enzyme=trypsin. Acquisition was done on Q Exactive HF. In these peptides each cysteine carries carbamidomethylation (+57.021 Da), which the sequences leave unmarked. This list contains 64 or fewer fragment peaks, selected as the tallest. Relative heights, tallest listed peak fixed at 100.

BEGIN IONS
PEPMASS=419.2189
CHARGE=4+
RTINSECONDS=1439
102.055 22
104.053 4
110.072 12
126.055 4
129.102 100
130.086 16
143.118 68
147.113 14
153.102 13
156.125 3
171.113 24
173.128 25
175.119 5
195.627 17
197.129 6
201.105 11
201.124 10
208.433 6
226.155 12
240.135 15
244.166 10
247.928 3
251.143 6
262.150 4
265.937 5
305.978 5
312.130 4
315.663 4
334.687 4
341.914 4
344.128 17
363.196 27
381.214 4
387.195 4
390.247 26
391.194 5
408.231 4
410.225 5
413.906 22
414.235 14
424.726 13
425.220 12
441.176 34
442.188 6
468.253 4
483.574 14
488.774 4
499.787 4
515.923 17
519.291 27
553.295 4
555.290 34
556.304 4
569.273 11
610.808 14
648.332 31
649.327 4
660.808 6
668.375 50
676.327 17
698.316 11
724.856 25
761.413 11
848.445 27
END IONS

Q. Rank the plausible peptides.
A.
* KPPMDEKSLEESRK	99%

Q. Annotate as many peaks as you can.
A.
- imm E, 102.055
- imm M, 104.053
- y1-H2O, 129.102
- y1-NH3, 130.086
- y1, 147.113
- b3-H2O²⁺, 153.102
- y3²⁺, 195.627
- b2, 226.155
- y4-H2O²⁺, 251.143
- y5-H2O²⁺, 315.663
- PMD internal, 344.128
- y6²⁺, 381.214
- y13⁴⁺, 387.195
- y3, 390.247
- y7²⁺, 424.726
- PPMD internal, 441.176
- y12³⁺, 483.574
- y8²⁺, 488.774
- y13³⁺, 515.923
- y4, 519.291
- y9²⁺, 553.295
- b5, 569.273
- y10²⁺, 610.808
- y5, 648.332
- y11²⁺, 676.327
- b6, 698.316
- y12²⁺, 724.856
- y6, 761.413
- y7, 848.445